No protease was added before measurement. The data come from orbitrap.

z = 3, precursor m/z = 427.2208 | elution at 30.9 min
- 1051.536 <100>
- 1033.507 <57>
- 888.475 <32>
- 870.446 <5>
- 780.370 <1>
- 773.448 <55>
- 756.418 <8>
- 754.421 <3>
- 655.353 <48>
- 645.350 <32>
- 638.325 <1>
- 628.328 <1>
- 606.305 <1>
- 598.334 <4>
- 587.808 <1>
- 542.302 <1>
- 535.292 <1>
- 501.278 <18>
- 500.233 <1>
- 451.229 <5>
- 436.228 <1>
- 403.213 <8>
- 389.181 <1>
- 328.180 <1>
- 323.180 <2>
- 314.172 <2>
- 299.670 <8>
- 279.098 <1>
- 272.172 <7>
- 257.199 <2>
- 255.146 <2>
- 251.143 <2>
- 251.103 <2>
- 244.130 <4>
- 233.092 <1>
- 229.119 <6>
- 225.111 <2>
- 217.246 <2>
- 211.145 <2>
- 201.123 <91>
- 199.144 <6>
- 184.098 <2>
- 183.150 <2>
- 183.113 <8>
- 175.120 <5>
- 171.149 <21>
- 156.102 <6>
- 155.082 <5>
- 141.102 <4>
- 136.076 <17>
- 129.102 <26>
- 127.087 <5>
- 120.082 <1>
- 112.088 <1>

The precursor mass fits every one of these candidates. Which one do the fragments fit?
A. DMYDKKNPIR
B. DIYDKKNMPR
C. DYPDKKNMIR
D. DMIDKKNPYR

Answer: B
The matched b and y ions number 1 for A, 9 for B, 3 for C and 1 for D.

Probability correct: 99%
Peak identities:
* 112.088 = Imm-R-NH3
* 136.076 = Imm-Y
* 175.120 = y1
* 201.123 = a2
* 229.119 = b2
* 244.130 = int(DK)
* 251.103 = int(YD-CO)
* 255.146 = y2-NH3
* 257.199 = int(KK)
* 272.172 = y2
* 279.098 = int(YD)
* 323.180 = y5++
* 403.213 = y3
* 436.228 = y7-NH3++
* 500.233 = y4-NH3
* 535.292 = int(YDKK)
* 628.328 = y5-NH3
* 645.350 = y5
* 756.418 = y6-NH3
* 773.448 = y6
* 888.475 = y7
* 1051.536 = y8
Probable second peptide in the scan: VVGPPGATR, 2+, precursor 427.25. Ions: b2 199.144, y5 501.278, y6 598.334, y7 655.353, y8 754.421